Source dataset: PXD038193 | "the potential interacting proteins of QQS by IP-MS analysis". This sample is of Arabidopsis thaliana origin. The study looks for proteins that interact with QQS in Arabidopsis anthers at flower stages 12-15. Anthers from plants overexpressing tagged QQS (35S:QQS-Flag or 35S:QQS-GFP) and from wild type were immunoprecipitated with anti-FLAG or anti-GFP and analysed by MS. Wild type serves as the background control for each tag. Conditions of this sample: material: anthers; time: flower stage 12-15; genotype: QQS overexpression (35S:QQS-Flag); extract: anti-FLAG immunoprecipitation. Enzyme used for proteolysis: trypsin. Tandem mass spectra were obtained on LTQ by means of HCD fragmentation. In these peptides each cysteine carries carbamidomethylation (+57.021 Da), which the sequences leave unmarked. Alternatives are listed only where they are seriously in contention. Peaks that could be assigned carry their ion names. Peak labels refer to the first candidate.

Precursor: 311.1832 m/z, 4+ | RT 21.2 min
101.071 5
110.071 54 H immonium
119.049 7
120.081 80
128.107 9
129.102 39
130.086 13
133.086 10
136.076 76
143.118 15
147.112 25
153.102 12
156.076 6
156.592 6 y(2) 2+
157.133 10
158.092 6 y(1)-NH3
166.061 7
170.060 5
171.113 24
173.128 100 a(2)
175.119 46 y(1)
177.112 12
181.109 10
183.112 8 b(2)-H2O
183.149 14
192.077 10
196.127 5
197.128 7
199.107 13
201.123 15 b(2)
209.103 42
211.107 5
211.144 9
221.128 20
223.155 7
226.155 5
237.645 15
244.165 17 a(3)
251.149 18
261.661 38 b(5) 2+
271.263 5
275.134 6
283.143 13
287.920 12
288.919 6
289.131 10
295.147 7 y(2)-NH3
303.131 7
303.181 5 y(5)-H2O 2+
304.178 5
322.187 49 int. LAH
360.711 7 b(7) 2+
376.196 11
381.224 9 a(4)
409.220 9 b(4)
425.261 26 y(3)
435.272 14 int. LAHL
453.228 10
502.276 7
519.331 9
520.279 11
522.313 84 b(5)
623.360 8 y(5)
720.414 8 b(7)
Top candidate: SLAHLPTPIHR
Posterior probability: 99%
Elemental formula: C56H92N18O14
Theoretical neutral mass: 1240.7040 Da
Intensity explained: 44%
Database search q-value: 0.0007
Observed mass: 1240.704 Da
Cleavage: one end was not made by the enzyme
Order not shown by the fragments: S1-L2, A3-H4